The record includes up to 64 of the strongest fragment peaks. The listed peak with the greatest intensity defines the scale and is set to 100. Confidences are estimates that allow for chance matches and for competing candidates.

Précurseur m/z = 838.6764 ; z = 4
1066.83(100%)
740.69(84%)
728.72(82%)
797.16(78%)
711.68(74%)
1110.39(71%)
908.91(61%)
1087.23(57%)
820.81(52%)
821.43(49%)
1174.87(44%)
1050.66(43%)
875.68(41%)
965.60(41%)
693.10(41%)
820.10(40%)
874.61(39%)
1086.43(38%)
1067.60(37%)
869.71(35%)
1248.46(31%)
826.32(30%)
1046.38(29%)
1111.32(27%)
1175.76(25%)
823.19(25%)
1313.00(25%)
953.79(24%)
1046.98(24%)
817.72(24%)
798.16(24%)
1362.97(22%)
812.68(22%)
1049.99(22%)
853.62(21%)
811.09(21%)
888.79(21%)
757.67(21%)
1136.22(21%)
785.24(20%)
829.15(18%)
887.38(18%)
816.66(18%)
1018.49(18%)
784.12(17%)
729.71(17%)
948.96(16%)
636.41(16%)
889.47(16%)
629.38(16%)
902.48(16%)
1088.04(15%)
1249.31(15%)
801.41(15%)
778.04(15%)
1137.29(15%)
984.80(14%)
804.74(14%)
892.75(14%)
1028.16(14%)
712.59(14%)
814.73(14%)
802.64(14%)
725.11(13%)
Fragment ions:
1066.83	y20++
740.69	y21+++
797.16	y15++
711.68	y20+++
1110.39	y21++
1174.87	y22++
875.68	y24+++
693.10	y13++
1248.46	y23++
1046.38	y29+++
1313.00	y24++
953.79	y18++
853.62	y16++
1018.49	y19++
948.96	b17++
636.41	y12++ or y18+++
889.47	y17++ or b25+++
629.38	b6
984.80	b18++
Putative peptide: SKGWGIVEFESPEEALHAIQTLNGAELGGRR
ID confidence: 99%
Molecular formula: C147H231N43O47 | Calculated mass: 3350.7008 Da | Mass error: -7.2 ppm | Explained intensity: 39% | Bond coverage: 13 of 30 | Protein: Gbp1p (GBP1, Q39568) | Residues: 50-80 | Observed mass: 3350.676 Da | Stretches of unproven order: S1-K2, G3-I6, E14-A15, I19-R31

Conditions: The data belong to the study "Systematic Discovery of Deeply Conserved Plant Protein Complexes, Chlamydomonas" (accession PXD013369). Species sampled: Chlamydomonas reinhardtii. Sample details: run type: fraction series; strain: UTEX 2337 (cell wall-less); material: whole cells; extract: nuclear extract (CelLytic PN kit); method: size exclusion fractionation (BioSep-SEC-s4000), Orbitrap Fusion; fraction: 34. Protease for the digest: trypsin. MS2 resolution: low (0.5 m/z tolerance).